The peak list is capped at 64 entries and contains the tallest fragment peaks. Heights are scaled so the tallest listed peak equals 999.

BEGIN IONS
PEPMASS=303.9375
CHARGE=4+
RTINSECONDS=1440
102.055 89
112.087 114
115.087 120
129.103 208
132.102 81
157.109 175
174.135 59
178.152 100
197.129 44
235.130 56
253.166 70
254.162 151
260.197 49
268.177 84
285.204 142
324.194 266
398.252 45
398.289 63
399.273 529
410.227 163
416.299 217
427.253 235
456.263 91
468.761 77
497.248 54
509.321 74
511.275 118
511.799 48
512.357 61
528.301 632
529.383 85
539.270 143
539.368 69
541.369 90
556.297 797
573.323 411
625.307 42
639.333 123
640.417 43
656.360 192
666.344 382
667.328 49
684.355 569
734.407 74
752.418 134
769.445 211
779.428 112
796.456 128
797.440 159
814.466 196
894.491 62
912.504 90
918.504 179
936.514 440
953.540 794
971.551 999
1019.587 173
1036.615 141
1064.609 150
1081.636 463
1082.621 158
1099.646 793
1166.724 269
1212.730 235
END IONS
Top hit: RRNEQIRKL
Confidence: very high, 99%
Runners-up: none in contention
PTMs: none | Theoretical neutral mass: 1211.7211 Da | Matched intensity: 57% | Bonds covered: 7 of 8 | Protein match: Golgin subfamily A member 1 (GOLGA1, Q92805) | Protein positions: 62-70 | Taxon: Homo sapiens
Peaks accounted for: 102.055 -> immonium E, 112.087 -> immonium R-NH3, 132.102 -> y1, 157.109 -> b2++, 260.197 -> y2, 285.204 -> internal-RK, 398.252 -> internal-QIR, 398.289 -> y3-H2O, 399.273 -> y3-NH3, 410.227 -> b3-NH3, 416.299 -> y3, 427.253 -> b3, 468.761 -> b7-NH3++, 512.357 -> y4-NH3, 528.301 -> a4, 529.383 -> y4, 539.270 -> b4-NH3, 556.297 -> b4, 640.417 -> y5-NH3, 656.360 -> a5, 666.344 -> b5-H2O, 667.328 -> b5-NH3, 684.355 -> b5, 769.445 -> a6, 779.428 -> b6-H2O, 797.440 -> b6, 936.514 -> b7-NH3, 953.540 -> b7, 1064.609 -> b8-NH3, 1081.636 -> b8, 1212.730 -> precursor

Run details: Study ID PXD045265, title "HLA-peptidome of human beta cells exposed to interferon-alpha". The sample was prepared from Homo sapiens. Immunopeptidomics of the human ECN90 beta-cell line, resting or exposed to interferon-alpha, to see how the cytokine changes the HLA class I peptide repertoire. Only interferon-alpha-treated runs are present in this subset, with biological replicates split into odd and even HPLC fractions. Recorded for this sample: strain: ECN90 beta-cell line; material: pancreatic beta cells; treatment: interferon-alpha; fraction: even HPLC fractions pool. Note that the peptides were measured with no protease digestion. Which instrument? Q Exactive HF.